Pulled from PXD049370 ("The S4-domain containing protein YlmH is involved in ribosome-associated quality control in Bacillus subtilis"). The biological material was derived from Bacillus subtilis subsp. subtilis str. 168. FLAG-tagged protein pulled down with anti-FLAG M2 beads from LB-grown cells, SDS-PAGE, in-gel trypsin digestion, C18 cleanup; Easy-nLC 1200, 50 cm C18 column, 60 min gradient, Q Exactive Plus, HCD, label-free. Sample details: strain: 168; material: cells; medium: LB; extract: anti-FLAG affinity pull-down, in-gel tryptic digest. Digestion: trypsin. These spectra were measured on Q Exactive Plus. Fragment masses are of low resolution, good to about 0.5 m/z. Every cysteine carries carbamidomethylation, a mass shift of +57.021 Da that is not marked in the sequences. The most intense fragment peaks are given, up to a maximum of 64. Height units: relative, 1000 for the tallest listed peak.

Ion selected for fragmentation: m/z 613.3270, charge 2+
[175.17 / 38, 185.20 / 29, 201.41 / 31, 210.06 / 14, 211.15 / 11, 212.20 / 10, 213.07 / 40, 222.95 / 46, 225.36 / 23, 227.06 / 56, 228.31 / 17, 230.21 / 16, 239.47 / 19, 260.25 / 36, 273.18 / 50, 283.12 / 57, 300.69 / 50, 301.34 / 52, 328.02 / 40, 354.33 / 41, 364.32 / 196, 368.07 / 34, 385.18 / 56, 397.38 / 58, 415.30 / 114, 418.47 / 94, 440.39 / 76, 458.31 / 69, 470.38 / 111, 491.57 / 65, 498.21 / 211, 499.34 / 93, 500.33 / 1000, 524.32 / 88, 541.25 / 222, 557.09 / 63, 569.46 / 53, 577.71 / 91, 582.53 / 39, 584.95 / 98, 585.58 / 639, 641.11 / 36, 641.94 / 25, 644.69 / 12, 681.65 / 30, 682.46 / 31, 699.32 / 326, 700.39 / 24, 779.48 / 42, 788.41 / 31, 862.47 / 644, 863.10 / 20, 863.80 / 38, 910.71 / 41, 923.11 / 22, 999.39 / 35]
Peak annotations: 175.17 = y1 +R, 585.58 = y5, 699.32 = y6 +N, 862.47 = y7 +Y, 999.39 = y8 +H, 500.33 = y8++, 227.06 = b2 +LL, 364.32 = b3 +H, 470.38 = y4-H2O, 682.46 = y6-NH3, 700.39 = y6 13C
Top hit: LLHYNPNAQR
ID confidence: 99%
Precursor error: +2.5 ppm
Intensity explained: 56%
Bonds covered: 5 of 9